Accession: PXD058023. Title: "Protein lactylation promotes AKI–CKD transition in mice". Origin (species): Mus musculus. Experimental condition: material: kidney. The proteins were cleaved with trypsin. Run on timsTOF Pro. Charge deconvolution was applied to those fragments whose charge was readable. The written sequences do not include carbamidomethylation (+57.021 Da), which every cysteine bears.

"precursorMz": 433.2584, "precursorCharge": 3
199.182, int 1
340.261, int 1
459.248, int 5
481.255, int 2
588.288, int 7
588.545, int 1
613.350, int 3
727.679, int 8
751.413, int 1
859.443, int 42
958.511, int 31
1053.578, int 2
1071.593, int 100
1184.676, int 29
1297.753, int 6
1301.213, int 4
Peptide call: LLLVGK[hydroxyisobutyryl]EHFR
Confidence: 0.90
Molecular formula: C61H100N16O15; Intensity explained: 90%; Backbone bonds with an ion: 6 of 9; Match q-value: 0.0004; Protein match: Metalloendopeptidase OMA1, mitochondrial (Oma1, Q9D8H7); Protein positions: 221-230; Taxon: Mus musculus; Observed mass: 1296.753 Da
Peak labels: 199.182 = a2 | 340.261 = b3 | 459.248 = y3 | 588.288 = y4 | 859.443 = y6 | 958.511 = y7 | 1053.578 = y8-H2O | 1071.593 = y8 | 1184.676 = y9